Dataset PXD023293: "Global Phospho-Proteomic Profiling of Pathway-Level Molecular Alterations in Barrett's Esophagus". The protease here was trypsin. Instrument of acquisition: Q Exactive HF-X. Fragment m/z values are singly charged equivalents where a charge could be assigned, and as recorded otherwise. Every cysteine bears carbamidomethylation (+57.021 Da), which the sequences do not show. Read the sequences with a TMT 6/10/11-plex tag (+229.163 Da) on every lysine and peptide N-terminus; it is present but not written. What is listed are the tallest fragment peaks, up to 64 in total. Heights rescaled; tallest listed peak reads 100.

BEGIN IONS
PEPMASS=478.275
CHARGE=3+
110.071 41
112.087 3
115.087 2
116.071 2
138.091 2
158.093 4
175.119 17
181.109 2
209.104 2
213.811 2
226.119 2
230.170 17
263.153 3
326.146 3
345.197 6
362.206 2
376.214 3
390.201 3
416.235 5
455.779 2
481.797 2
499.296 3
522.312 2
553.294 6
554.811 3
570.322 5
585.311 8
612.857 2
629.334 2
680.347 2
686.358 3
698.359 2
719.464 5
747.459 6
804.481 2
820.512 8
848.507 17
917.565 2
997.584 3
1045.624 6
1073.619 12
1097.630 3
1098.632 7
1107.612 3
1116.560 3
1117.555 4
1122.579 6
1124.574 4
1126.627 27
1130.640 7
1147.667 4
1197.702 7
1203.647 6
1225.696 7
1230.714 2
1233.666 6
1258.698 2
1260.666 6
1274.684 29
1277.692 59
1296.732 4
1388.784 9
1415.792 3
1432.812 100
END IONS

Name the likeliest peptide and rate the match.
- CKTPQGQR: very high, 99%

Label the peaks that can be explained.
112.087 immonium R-NH3; 158.093 y1-NH3; 175.119 y1; 230.170 intact tag; 362.206 a1; 390.201 b1; 522.312 y7(2+); 585.311 y5; 686.358 y6; 719.464 a2; 747.459 b2; 820.512 a3; 848.507 b3; 1045.624 a5; 1073.619 b5; 1130.640 b6; 1258.698 b7; 1432.812 p

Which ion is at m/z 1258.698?
The signal at m/z 1258.698 corresponds to b7, namely the first 7 residues (CKTPQGQ), charge 1+.